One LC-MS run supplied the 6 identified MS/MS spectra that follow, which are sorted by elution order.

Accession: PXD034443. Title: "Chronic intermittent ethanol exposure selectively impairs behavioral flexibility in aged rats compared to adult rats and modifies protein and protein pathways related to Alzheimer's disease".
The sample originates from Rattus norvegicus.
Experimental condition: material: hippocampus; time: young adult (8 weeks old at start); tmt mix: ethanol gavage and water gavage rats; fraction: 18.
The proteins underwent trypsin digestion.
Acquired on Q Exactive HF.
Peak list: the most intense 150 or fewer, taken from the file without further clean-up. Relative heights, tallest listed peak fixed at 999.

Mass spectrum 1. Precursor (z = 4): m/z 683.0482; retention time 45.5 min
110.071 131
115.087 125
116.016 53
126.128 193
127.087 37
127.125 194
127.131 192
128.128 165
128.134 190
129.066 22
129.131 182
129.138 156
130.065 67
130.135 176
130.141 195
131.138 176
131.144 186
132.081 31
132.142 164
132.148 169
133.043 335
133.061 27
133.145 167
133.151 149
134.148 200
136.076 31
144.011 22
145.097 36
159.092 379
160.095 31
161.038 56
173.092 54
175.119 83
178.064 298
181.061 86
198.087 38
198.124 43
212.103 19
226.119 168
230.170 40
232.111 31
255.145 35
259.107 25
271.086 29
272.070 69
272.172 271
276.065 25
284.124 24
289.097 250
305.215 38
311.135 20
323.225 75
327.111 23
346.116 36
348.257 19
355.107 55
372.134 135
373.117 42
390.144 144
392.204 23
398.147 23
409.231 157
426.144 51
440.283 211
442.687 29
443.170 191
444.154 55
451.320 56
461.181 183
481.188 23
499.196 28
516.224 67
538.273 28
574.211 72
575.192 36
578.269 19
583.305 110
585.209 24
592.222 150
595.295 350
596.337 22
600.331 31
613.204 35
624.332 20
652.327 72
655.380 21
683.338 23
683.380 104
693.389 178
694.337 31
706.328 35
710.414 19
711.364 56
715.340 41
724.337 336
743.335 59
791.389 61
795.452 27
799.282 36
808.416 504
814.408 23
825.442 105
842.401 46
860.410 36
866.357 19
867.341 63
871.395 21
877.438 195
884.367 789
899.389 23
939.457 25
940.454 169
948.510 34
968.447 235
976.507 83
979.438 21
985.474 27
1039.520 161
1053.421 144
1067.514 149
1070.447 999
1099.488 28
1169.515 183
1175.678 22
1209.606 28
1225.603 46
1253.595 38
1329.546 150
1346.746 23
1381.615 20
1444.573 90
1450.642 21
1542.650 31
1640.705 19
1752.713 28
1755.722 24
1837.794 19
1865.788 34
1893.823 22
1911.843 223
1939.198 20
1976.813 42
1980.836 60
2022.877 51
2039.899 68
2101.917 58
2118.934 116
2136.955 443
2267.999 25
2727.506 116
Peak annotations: 175.12 = y(1) +R; 272.17 = y(2) +P; 409.23 = y(3) +H; 538.27 = y(4) +E; 595.30 = y(5) +G; 724.34 = y(6) +E; 884.37 = y(7) +C[Carbamidomethyl]; 442.69 = y(7)(2+); 1070.45 = y(8) +W; 1169.52 = y(9) +V; 1329.55 = y(10) +C[Carbamidomethyl]; 1444.57 = y(11) +D; 255.15 = y(2)-17; 392.20 = y(3)-17; 578.27 = y(5)-17; 706.33 = y(6)-18; 866.36 = y(7)-18; 867.34 = y(7)-17; 1053.42 = y(8)-17; 1381.62 = b(9)-18; 1640.71 = b(11)-18; 110.07 = H immonium; 133.04 = C(cam) immonium; 136.08 = Y immonium; 159.09 = W immonium; 305.22 = cleaved tag; 126.13 = tag reporter; 127.13 = tag reporter; 127.13 = tag reporter; 128.13 = tag reporter; 128.13 = tag reporter; 129.13 = tag reporter; 129.14 = tag reporter; 130.14 = tag reporter; 130.14 = tag reporter; 131.14 = tag reporter; 131.14 = tag reporter; 132.14 = tag reporter; 132.15 = tag reporter; 133.15 = tag reporter; 133.15 = tag reporter; 134.15 = tag reporter; 160.10 = W immonium 13C
Matches: {"[TMTpro]-C[Carbamidomethyl]QTAMPQYDC[Carbamidomethyl]VWC[Carbamidomethyl]EGEHPR selected as M+1": "99%"}
Chemical formula: C108[13C]7H171N31[15N]2O36S4 | Calculated mass: 2727.1623 Da

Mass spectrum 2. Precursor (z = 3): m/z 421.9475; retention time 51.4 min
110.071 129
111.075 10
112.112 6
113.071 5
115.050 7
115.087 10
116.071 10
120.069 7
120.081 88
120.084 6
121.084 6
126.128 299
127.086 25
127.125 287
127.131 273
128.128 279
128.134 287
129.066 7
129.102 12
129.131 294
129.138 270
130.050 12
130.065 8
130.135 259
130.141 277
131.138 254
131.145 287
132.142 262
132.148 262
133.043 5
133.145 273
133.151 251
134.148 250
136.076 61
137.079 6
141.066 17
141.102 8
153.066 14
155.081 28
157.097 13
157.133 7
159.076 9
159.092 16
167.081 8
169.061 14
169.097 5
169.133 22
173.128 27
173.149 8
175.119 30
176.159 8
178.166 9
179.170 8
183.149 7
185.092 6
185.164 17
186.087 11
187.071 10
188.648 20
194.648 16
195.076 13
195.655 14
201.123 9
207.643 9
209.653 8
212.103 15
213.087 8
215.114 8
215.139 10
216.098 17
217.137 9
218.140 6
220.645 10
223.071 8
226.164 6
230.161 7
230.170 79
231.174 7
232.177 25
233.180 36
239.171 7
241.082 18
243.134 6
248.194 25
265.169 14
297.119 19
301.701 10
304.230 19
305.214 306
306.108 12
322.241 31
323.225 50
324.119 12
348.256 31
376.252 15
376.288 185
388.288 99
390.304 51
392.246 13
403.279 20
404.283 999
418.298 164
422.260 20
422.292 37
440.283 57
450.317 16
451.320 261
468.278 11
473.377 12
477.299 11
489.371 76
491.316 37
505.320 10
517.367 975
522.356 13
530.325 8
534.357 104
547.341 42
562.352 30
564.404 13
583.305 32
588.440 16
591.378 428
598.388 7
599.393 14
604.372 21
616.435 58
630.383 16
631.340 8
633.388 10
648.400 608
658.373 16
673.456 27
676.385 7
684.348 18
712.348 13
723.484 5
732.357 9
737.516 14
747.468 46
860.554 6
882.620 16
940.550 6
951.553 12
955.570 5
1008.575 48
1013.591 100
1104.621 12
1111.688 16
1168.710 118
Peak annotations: 451.32 = y(1) +K[TMTpro]; 226.16 = y(1)(2+); 534.36 = y(2) +T[Dehydrated]; 591.38 = y(3) +G; 648.40 = y(4) +G; 747.47 = y(5) +V; 860.55 = y(6) +L; 404.28 = b(1) +[TMTpro]-V; 517.37 = b(2) +L; 616.44 = b(3) +V; 673.46 = b(4) +G; 630.38 = y(4)-18; 376.29 = a(1); 489.37 = a(2); 588.44 = a(3); 113.07 = internal-GT[Dehydrated]-28; 115.05 = internal-GG; 129.10 = internal-VG-28; 141.07 = internal-GT[Dehydrated]; 157.10 = internal-VG; 305.21 = cleaved tag; 126.13 = tag reporter; 127.13 = tag reporter; 127.13 = tag reporter; 128.13 = tag reporter; 128.13 = tag reporter; 129.13 = tag reporter; 129.14 = tag reporter; 130.14 = tag reporter; 130.14 = tag reporter; 131.14 = tag reporter; 131.15 = tag reporter; 132.14 = tag reporter; 132.15 = tag reporter; 133.15 = tag reporter; 133.15 = tag reporter; 134.15 = tag reporter
Matches: {"[TMTpro]-VLVGGT[Dehydrated]K[TMTpro]": "90%"}
Chemical formula: C46[13C]14H104N10[15N]4O14 | Calculated mass: 1262.8208 Da | Precursor error: -0.1 ppm

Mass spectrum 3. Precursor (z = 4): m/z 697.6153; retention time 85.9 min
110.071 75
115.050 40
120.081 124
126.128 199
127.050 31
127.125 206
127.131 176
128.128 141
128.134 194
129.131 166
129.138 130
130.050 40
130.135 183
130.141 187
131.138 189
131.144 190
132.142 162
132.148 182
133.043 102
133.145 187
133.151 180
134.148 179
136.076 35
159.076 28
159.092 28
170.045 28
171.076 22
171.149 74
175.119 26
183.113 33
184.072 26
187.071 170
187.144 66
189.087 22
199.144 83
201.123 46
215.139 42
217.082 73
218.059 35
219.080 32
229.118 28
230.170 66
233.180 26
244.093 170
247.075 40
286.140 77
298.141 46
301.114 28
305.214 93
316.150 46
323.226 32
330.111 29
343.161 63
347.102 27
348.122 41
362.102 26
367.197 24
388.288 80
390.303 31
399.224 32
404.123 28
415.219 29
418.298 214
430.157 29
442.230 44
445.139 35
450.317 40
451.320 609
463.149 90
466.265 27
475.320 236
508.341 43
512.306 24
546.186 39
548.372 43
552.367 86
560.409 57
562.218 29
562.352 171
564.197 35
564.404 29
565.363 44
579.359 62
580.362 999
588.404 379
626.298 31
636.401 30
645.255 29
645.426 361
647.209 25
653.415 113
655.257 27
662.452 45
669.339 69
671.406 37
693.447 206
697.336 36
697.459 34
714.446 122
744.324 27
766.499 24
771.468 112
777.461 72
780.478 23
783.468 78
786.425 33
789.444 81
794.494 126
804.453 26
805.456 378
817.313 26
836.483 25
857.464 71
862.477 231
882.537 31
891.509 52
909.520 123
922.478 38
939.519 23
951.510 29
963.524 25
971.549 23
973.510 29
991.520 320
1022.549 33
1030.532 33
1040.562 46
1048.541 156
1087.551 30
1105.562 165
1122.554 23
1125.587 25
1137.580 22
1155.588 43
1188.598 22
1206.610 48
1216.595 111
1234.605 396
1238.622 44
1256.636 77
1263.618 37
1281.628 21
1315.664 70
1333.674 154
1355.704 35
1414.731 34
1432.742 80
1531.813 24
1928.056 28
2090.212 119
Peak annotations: 451.32 = y(1) +K[TMTpro]; 580.36 = y(2) +E; 693.45 = y(3) +I; 794.49 = y(4) +T; 909.52 = y(5) +D; 1040.56 = y(6) +M; 1155.59 = y(7) +D; 1256.64 = y(8) +T; 1355.70 = y(9) +V; 418.30 = b(1) +[TMTpro]-I; 475.32 = b(2) +G; 588.40 = b(3) +L; 645.43 = b(4) +G; 805.46 = b(5) +C[Carbamidomethyl]; 862.48 = b(6) +G; 991.52 = b(7) +E; 1048.54 = b(8) +G; 1105.56 = b(9) +G; 1234.61 = b(10) +E; 1333.67 = b(11) +V; 1432.74 = b(12) +V; 1531.81 = b(13) +V; 562.35 = y(2)-18; 777.46 = y(4)-17; 891.51 = y(5)-18; 1022.55 = y(6)-18; 1137.58 = y(7)-18; 1238.62 = y(8)-18; 973.51 = b(7)-18; 1030.53 = b(8)-18; 1087.55 = b(9)-18; 1216.60 = b(10)-18; 1315.66 = b(11)-18; 1414.73 = b(12)-18; 390.30 = a(1); 560.41 = a(3); 963.52 = a(7); 1206.61 = a(10); 115.05 = internal-GG; 159.08 = internal-GE-28; 171.15 = internal-VV-28; 183.11 = internal-VT-18; 187.07 = internal-GE; 187.14 = internal-TI-28; 189.09 = internal-TD-28; 199.14 = internal-VV; 201.12 = internal-VT; 215.14 = internal-TI; 217.08 = internal-TD; 218.06 = internal-GC[Carbamidomethyl]; 219.08 = internal-DM-28; 229.12 = internal-EV; 244.09 = internal-GEG; 247.08 = internal-DM; 286.14 = internal-GEV; 298.14 = internal-VTD-18; 301.11 = internal-GEGG; 316.15 = internal-VTD; 330.11 = internal-TDM-18; 343.16 = internal-GGEV; 347.10 = internal-C[Carbamidomethyl]GE; 348.12 = internal-TDM; 362.10 = internal-DMD; 404.12 = internal-GC[Carbamidomethyl]GE; 415.22 = internal-VVTD; 463.15 = internal-TDMD; 133.04 = C(cam) immonium; 305.21 = cleaved tag; 126.13 = tag reporter; 127.13 = tag reporter; 127.13 = tag reporter; 128.13 = tag reporter; 128.13 = tag reporter; 129.13 = tag reporter; 129.14 = tag reporter; 130.14 = tag reporter; 130.14 = tag reporter; 131.14 = tag reporter; 131.14 = tag reporter; 132.14 = tag reporter; 132.15 = tag reporter; 133.15 = tag reporter; 133.15 = tag reporter; 134.15 = tag reporter
Matches: {"[TMTpro]-IGLGC[Carbamidomethyl]GEGGEVVVTDMDTIEK[TMTpro]": "99%"}
Chemical formula: C106[13C]14H201N25[15N]4O41S2 | Calculated mass: 2786.4327 Da | Precursor error: -0.2 ppm

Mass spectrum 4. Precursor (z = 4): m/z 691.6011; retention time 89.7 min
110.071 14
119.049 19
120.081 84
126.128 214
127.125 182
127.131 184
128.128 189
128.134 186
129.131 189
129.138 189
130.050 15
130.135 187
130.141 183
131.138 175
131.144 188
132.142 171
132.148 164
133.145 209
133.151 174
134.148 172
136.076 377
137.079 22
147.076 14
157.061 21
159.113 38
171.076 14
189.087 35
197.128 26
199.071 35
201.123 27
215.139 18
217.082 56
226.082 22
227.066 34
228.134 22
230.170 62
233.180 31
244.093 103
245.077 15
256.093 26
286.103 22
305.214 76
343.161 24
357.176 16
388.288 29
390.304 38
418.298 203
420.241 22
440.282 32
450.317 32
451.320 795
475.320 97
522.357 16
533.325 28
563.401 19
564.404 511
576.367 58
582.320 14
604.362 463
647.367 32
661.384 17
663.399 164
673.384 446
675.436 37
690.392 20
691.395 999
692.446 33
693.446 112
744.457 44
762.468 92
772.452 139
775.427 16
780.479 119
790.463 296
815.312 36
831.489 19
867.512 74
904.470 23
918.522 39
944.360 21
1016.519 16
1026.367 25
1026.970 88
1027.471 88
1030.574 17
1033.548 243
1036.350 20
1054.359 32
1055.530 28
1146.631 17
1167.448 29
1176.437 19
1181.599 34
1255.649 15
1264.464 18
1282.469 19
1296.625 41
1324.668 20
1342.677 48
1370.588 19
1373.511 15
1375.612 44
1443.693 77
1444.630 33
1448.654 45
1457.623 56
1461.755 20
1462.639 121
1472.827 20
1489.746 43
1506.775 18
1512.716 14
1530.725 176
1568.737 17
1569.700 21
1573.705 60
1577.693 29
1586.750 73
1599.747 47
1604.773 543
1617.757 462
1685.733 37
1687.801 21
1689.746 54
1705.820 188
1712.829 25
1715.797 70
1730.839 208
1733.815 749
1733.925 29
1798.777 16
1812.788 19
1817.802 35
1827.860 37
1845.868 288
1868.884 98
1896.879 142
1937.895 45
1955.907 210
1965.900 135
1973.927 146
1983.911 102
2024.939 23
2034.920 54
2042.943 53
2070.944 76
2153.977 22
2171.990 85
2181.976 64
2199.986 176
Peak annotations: 451.32 = y(1) +K[TMTpro]; 564.40 = y(2) +L; 693.45 = y(3) +E; 780.48 = y(4) +S; 867.51 = y(5) +S; 1030.57 = y(6) +Y; 1296.63 = y(8) +D[Cation:Na]E; 1443.69 = y(9) +F; 1530.73 = y(10) +S; 1617.76 = y(11) +S; 1730.84 = y(12) +L; 1845.87 = y(13) +D; 1973.93 = y(14) +Q; 418.30 = b(1) +[TMTpro]-L; 475.32 = b(2) +G; 604.36 = b(3) +E; 790.46 = b(5) +SV; 918.52 = b(6) +Q; 1033.55 = b(7) +D; 1146.63 = b(8) +L; 1604.77 = b(12); 1733.82 = b(13) +E; 1896.88 = b(14) +Y; 1983.91 = b(15) +S; 2070.94 = b(16) +S; 2199.99 = b(17) +E; 675.44 = y(3)-18; 762.47 = y(4)-18; 1512.72 = y(10)-18; 1599.75 = y(11)-18; 1712.83 = y(12)-18; 1827.86 = y(13)-18; 1955.91 = y(14)-18; 673.38 = b(4)-18; 772.45 = b(5)-18; 1016.52 = b(7)-17; 1586.75 = b(12)-18; 1715.80 = b(13)-18; 1965.90 = b(15)-18; 2181.98 = b(17)-18; 390.30 = a(1); 576.37 = a(3); 1705.82 = a(13); 1868.88 = a(14); 2042.94 = a(16); 2171.99 = a(17); 189.09 = internal-ES-28; 199.07 = internal-ES-18; 201.12 = internal-LS; 217.08 = internal-ES; 228.13 = internal-VQ; 244.09 = internal-QD; 343.16 = internal-VQD; 357.18 = internal-QDL; 120.08 = F immonium; 136.08 = Y immonium; 305.21 = cleaved tag; 126.13 = tag reporter; 127.13 = tag reporter; 127.13 = tag reporter; 128.13 = tag reporter; 128.13 = tag reporter; 129.13 = tag reporter; 129.14 = tag reporter; 130.14 = tag reporter; 130.14 = tag reporter; 131.14 = tag reporter; 131.14 = tag reporter; 132.14 = tag reporter; 132.15 = tag reporter; 133.15 = tag reporter; 133.15 = tag reporter; 134.15 = tag reporter; 137.08 = Y immonium 13C
Matches: {"[TMTpro]-LGESVQDLSSFDEYSSELK[TMTpro] and a sodium ion in place of a proton (+21.982 Da), position not fixed by the fragments": "90%"}

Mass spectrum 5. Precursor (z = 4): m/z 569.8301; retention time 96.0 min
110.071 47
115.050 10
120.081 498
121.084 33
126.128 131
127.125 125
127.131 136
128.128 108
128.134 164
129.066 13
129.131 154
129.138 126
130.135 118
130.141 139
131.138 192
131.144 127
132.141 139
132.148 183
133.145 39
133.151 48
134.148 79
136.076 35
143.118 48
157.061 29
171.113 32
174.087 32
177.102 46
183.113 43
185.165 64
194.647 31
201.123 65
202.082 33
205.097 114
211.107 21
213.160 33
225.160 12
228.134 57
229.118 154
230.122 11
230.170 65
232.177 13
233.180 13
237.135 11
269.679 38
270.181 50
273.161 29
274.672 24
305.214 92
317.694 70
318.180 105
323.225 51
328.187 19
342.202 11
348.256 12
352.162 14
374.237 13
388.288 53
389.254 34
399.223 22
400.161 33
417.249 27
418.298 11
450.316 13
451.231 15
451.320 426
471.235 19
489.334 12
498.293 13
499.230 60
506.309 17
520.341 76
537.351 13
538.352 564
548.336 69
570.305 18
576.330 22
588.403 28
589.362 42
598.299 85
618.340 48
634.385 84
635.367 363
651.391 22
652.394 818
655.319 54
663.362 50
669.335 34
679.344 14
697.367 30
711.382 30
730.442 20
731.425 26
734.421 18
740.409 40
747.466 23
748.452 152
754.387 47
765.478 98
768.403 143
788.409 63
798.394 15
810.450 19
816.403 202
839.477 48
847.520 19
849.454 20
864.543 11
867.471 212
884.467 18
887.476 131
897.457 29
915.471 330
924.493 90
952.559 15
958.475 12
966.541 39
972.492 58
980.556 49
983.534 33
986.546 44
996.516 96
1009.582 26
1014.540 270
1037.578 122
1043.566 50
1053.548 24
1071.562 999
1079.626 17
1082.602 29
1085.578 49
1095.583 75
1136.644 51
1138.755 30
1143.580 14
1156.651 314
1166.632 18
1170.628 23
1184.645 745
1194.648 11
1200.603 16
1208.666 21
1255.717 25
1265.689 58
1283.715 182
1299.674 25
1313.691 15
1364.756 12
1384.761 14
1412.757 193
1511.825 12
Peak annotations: 451.32 = y(1) +K[TMTpro]; 538.35 = y(2) +S; 269.68 = y(2)(2+); 652.39 = y(3) +N; 765.48 = y(4) +I; 864.54 = y(5) +V; 205.10 = b(2) +FG; 318.18 = b(3) +L; 417.25 = b(4) +V; 679.34 = b(6) +FD; 816.40 = b(7) +H; 915.47 = b(8) +V; 1014.54 = b(9) +V; 1071.56 = b(10) +G; 1184.65 = b(11) +I; 1283.72 = b(12) +V; 1412.76 = b(13) +E; 1511.83 = b(14) +V; 520.34 = y(2)-18; 634.39 = y(3)-18; 635.37 = y(3)-17; 317.69 = y(3)-18(2+); 747.47 = y(4)-18; 748.45 = y(4)-17; 374.24 = y(4)-18(2+); 847.52 = y(5)-17; 798.39 = b(7)-18; 897.46 = b(8)-18; 1053.55 = b(10)-18; 1166.63 = b(11)-18; 177.10 = a(2); 389.25 = a(4); 788.41 = a(7); 887.48 = a(8); 986.55 = a(9); 1043.57 = a(10); 1156.65 = a(11); 1255.72 = a(12); 1384.76 = a(13); 143.12 = internal-GL-28; 171.11 = internal-GL; 174.09 = internal-NS-28; 185.17 = internal-LV-28; 201.12 = internal-VE-28; 202.08 = internal-NS; 211.11 = internal-VE-18; 213.16 = internal-LV; 228.13 = internal-IN; 229.12 = internal-VE; 237.14 = internal-HV; 270.18 = internal-GLV; 328.19 = internal-VEV; 342.20 = internal-IVE; 352.16 = internal-DHV; 399.22 = internal-GIVE; 400.16 = internal-FDH; 451.23 = internal-DHVV; 499.23 = internal-VFDH; 110.07 = H immonium; 120.08 = F immonium; 305.21 = cleaved tag; 126.13 = tag reporter; 127.13 = tag reporter; 127.13 = tag reporter; 128.13 = tag reporter; 128.13 = tag reporter; 129.13 = tag reporter; 129.14 = tag reporter; 130.14 = tag reporter; 130.14 = tag reporter; 131.14 = tag reporter; 131.14 = tag reporter; 132.14 = tag reporter; 132.15 = tag reporter; 133.15 = tag reporter; 133.15 = tag reporter; 134.15 = tag reporter; 121.08 = F immonium 13C; 230.12 = internal-VE 13C
Matches: {"FGLVFDHVVGIVEVINSK[TMTpro]": "99%"}
Chemical formula: C101[13C]7H171N23[15N]2O28 | Calculated mass: 2275.2901 Da | Precursor error: +0.5 ppm

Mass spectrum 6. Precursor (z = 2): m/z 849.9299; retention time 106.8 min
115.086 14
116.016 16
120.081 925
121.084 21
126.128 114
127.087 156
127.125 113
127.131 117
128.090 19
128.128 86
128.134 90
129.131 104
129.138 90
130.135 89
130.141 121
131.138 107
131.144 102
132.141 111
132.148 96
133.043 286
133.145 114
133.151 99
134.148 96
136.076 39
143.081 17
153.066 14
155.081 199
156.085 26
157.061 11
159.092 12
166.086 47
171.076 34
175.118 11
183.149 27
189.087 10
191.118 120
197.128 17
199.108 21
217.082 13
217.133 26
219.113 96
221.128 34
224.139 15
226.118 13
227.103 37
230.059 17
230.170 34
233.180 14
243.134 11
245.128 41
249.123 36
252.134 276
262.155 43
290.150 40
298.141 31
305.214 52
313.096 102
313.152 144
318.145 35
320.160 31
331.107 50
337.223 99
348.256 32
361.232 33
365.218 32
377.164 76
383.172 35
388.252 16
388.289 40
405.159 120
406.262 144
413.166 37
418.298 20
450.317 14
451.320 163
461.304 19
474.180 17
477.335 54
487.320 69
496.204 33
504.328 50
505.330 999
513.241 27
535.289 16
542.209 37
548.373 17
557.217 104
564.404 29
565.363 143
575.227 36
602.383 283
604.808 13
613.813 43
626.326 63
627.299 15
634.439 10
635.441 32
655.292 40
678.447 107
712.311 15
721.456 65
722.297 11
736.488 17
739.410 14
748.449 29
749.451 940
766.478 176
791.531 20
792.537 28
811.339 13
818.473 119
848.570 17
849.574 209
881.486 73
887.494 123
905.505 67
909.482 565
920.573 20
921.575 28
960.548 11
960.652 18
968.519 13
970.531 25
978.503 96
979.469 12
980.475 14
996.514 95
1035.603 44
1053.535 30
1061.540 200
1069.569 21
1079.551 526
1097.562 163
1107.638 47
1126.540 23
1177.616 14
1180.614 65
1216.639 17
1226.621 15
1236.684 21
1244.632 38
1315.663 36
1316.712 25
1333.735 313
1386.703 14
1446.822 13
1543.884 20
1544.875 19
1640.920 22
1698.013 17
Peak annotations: 166.09 = y(1) +F; 313.15 = y(2) +F; 406.26 = b(1) +[TMTpro]-T; 505.33 = b(2) +V; 602.38 = b(3) +P; 749.45 = b(4) +F; 909.48 = b(5) +C[Carbamidomethyl]; 996.51 = b(6) +S; 1097.56 = b(7) +T; 1244.63 = b(8) +F; 1315.66 = b(9) +A; 1386.70 = b(10) +A; 487.32 = b(2)-18; 978.50 = b(6)-18; 1079.55 = b(7)-18; 1226.62 = b(8)-18; 477.34 = a(2); 721.46 = a(4); 881.49 = a(5); 968.52 = a(6); 1069.57 = a(7); 1216.64 = a(8); 115.09 = internal-AA-28; 143.08 = internal-AA; 171.08 = internal-ST-18; 189.09 = internal-ST; 191.12 = internal-FA-28; 197.13 = internal-VP; 217.13 = internal-PF-28; 219.11 = internal-FA; 221.13 = internal-TF-28; 245.13 = internal-PF; 249.12 = internal-TF; 290.15 = internal-FAA; 320.16 = internal-TFA; 405.16 = internal-PFC[Carbamidomethyl]; 120.08 = F immonium; 133.04 = C(cam) immonium; 305.21 = cleaved tag; 126.13 = tag reporter; 127.13 = tag reporter; 127.13 = tag reporter; 128.13 = tag reporter; 128.13 = tag reporter; 129.13 = tag reporter; 129.14 = tag reporter; 130.14 = tag reporter; 130.14 = tag reporter; 131.14 = tag reporter; 131.14 = tag reporter; 132.14 = tag reporter; 132.15 = tag reporter; 133.15 = tag reporter; 133.15 = tag reporter; 134.15 = tag reporter; 121.08 = F immonium 13C
Matches: {"[TMTpro]-TVPFC[Carbamidomethyl]STFAAFF": "99%"}
Chemical formula: C76[13C]7H116N14[15N]2O20S | Calculated mass: 1697.8448 Da | Precursor error: +0.3 ppm